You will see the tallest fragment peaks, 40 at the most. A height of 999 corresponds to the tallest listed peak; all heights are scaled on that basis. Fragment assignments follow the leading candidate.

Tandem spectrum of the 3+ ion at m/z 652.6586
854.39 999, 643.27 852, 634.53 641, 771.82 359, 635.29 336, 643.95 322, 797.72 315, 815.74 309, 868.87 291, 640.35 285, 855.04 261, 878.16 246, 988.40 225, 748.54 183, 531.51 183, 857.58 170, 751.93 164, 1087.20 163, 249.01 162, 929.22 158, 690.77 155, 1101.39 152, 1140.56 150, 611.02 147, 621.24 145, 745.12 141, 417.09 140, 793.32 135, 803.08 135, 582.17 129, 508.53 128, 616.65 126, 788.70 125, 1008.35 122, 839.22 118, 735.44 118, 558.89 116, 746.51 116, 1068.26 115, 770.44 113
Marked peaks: 417.09 is b_4 | 735.44 is y_7 | 770.44 is y_15^2 | 839.22 is b_8
Best hit: SIDTSMGFTPLAGITMGTR (confidence 0.90)
Calculated mass: 1954.9492 Da; Backbone bonds with an ion: 3 of 18; Protein: Acetate kinase (ackA, A0A2T5IR71); Species: Trichococcus patagoniensis; Measured neutral mass: 1954.954 Da

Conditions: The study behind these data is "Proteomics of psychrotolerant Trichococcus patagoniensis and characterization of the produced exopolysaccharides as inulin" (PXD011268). The sample analysed here came from Trichococcus patagoniensis. Recorded for this sample: strain: DSM 18806T; material: cells; treatment: growth at 30 °C; extract: French press lysate, in-gel tryptic digest; fraction: gel slice b. The proteins had been digested by trypsin. Measured on LTQ Orbitrap (CID). Low-resolution MS/MS; allow 0.5 m/z on fragment masses.